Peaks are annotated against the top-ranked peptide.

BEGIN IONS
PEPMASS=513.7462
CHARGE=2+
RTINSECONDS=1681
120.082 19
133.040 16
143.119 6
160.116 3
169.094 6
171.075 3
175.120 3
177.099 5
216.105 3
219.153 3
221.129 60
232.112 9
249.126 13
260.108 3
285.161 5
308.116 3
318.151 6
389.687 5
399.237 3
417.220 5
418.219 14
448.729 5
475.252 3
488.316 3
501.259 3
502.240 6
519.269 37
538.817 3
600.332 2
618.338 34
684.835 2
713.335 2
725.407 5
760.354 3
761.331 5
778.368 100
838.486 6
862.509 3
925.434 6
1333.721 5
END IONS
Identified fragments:
  175.120 y1 +R
  418.219 y3 +GW
  519.269 y4 +T
  618.338 y5 +V
  778.368 y6 +C(+57.02)
  389.687 y6²⁺
  925.434 y7 +F
  249.126 b2 +TF
  501.259 y4-H2O
  502.240 y4-NH3
  600.332 y5-H2O
  760.354 y6-H2O
  761.331 y6-NH3
  221.129 a2
  232.112 int C(+57.02)V-CO
  260.108 int C(+57.02)V
  120.082 immonium F
Putative peptide: TFC(+57.02)VTGWR [firm]
Monoisotopic mass: 1025.4753 Da | Explained intensity: 75% | Source protein: Uncharacterized protein LOC101510908 (LOC101510908, A0A1S2XYK2) | Taxon: Cicer arietinum | Order taken from the database: G6-W7

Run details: The sample originates from Cicer arietinum. Phenol extraction with methanolic ammonium acetate precipitation, TFE-based in-solution trypsin digestion, TiO2 phosphopeptide enrichment; LC-MS/MS on TripleTOF 6600. Experimental condition: material: seed; extract: TiO2 phosphopeptide enrichment. Protease: trypsin. The measurements were made on TripleTOF 6600.